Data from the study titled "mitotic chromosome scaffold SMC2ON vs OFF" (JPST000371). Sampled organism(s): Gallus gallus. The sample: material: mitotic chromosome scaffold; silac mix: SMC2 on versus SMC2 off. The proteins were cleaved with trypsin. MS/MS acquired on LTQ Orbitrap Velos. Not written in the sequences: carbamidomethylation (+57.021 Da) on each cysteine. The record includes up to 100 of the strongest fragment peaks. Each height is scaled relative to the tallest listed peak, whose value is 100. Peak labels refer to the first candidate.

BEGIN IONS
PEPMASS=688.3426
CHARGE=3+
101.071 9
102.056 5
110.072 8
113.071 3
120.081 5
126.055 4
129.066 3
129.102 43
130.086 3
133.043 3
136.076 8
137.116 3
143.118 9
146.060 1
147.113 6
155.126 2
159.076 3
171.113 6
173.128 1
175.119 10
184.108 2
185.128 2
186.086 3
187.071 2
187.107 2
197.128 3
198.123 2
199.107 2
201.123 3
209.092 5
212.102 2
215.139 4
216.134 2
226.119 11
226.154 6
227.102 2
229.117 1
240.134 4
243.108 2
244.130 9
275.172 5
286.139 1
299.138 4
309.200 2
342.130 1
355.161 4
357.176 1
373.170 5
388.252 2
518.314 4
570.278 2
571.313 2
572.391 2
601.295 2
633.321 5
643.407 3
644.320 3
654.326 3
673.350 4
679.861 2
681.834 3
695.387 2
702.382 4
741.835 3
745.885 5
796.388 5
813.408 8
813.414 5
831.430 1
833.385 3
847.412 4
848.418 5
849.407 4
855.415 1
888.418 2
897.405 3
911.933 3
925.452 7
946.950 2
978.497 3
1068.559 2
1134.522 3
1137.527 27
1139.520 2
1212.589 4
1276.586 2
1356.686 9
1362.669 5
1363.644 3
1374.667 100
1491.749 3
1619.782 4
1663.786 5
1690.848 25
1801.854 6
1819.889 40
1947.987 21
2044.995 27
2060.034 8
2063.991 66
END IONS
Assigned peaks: 175.119 y1; 518.314 y4; 796.388 y6; 925.452 y7; 1137.527 y9; 633.321 y10^2+; 1362.669 y11; 681.834 y11^2+; 745.885 y12^2+; 1619.782 y13; 1690.848 y14; 1819.889 y15; 1947.987 y16; 244.130 b2; 373.170 b3; 1801.854 y15-H2O; 226.119 b2-H2O; 227.102 b2-NH3; 355.161 b3-H2O; 216.134 a2; 342.130 internal PDE; 102.056 imm E; 136.076 imm Y
Top hit: DKEAEKPKPDEYDMIVR, very strong, 99%
Elemental formula: C89H143N23O31S | Bond coverage: 12 of 16 | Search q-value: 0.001 | Observed mass: 2062.006 Da | Order not fixed by the main ion series: P9-D10, Y12-D13, M14-V16